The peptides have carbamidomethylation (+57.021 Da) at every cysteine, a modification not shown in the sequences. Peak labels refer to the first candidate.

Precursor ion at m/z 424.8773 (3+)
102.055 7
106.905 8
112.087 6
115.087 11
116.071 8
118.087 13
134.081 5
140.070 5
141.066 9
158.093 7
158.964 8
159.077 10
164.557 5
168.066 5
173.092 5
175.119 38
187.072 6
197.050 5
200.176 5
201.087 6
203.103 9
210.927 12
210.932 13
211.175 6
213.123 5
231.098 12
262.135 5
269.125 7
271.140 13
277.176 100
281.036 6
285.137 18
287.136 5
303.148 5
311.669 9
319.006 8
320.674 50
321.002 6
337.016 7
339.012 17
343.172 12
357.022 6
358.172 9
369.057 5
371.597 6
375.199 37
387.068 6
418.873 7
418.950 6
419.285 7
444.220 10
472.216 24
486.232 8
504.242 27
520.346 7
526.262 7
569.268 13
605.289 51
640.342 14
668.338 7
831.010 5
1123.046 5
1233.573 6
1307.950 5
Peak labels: y(1) 175.119, y(3) 375.199, y(4) 504.242, y(5) 605.289, y(5)++ 303.148, b(2) 187.072, b(3) 343.172, b(4) 472.216, b(5) 569.268, b(5)++ 285.137, b(6) 668.338, y(1)-NH3 158.093, y(2)-NH3 287.136, y(3)-NH3 358.172, y(4)-H2O 486.232, a(2) 159.077, a(4) 444.220, a(6) 640.342, precursor-H2O+++ 418.873, E immonium 102.055, R-NH3 immonium 112.087
ID: GEREPVTEAER
Posterior probability: 99%
Modified residues: none; Elemental formula: C51H85N17O21; Calculated mass: 1271.6106 Da; Intensity explained: 42%; Backbone bonds with an ion: 8 of 10; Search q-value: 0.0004; From protein: Macrodomain Ori protein (maoP, P0ADN4); Location: 66-76; Precursor neutral mass: 1271.610 Da

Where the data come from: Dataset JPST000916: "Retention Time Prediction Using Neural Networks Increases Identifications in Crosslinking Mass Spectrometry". The sample originates from Escherichia coli. The study develops a neural network (xiRT) to predict chromatographic retention times of crosslinked peptides and uses them to rescore crosslink identifications. Data come from a DSS-crosslinked E. coli lysate separated by SEC, SCX, hSAX and reversed-phase chromatography, and from a crosslinked Fanconi anaemia monoubiquitin ligase complex separated by SCX and reversed phase. Recorded for this sample: strain: K-12 BW25113; material: cell lysate (soluble high molecular weight proteome); treatment: crosslinked with disuccinimidyl suberate; extract: SEC fractions pooled, SCX and hSAX fractionation; fraction: SCX 18, hSAX 10. The protease used was trypsin. Spectra were acquired on Q Exactive.